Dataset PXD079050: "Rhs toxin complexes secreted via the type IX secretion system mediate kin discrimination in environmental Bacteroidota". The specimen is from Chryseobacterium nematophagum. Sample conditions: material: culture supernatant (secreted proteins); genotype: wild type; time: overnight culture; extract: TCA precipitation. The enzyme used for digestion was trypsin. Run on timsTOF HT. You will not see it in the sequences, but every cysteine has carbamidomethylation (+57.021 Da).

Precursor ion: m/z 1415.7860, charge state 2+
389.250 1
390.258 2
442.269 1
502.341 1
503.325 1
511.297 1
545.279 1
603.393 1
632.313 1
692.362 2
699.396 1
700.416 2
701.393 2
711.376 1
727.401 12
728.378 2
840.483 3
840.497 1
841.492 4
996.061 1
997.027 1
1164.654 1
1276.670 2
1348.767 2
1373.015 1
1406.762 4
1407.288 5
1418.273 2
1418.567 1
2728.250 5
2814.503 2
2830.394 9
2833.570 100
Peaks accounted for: y3 (389.250); y4 (502.341); y5 (603.393); b7 (727.401); b8 (840.483); y18++ (996.061); precursor-H2O++ (1406.762); precursor-NH3++ (1407.288)
Best candidate: EINLSGIIPGNYIVAIETTTQTINKK
Confidence: 60%
Runners-up: something unlisted - 40%